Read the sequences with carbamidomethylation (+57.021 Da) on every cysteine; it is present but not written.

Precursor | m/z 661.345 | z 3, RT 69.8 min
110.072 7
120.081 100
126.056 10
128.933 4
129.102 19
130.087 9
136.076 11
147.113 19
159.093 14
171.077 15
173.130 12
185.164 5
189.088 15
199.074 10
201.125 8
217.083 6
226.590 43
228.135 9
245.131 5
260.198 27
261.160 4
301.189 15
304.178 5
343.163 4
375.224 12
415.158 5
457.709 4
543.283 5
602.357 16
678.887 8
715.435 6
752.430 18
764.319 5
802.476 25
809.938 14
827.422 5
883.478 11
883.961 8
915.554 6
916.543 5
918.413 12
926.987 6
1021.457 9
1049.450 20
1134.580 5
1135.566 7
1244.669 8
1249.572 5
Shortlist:
1) ESFDFRPGMISINLDLK (99%)
Modifications: none
Molecular formula: C89H140N22O27S
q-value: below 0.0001
Source protein: S-adenosylmethionine synthase 4 (METK4, Q9LUT2)
Protein positions: 339-355
Species: Arabidopsis thaliana
Measured neutral mass: 1981.013 Da
Residues the ladder does not order: R6-M9, N13-L14
Annotated peaks:
y1 +K: 147.11
y2 +L: 260.20
y3 +D: 375.22
y5 +NL: 602.36
y6 +I: 715.44
y7 +S: 802.48
y8 +I: 915.55
y12++: 678.89
y13++ +F: 752.43
y14++ +D: 809.94
y15++ +F: 883.48
y16++ +S: 926.99
b2 +ES: 217.08
y1-H2O: 129.10
y1-NH3: 130.09
b2-H2O: 199.07
b8-H2O: 918.41
b9-H2O: 1049.45
b11-H2O: 1249.57
a2: 189.09
internal IS-CO: 173.13
internal IS: 201.13
internal IN: 228.14
internal MI: 245.13
internal FR: 304.18
internal NLD: 343.16
F immonium: 120.08

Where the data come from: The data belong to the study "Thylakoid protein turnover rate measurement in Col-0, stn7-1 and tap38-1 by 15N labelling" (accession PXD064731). Biological source: Arabidopsis thaliana. Sample details: strain: Col-0; genotype: wild type; treatment: 15N metabolic labelling. enzyme=trypsin. Instrument and fragmentation method: Orbitrap Exploris 240, HCD.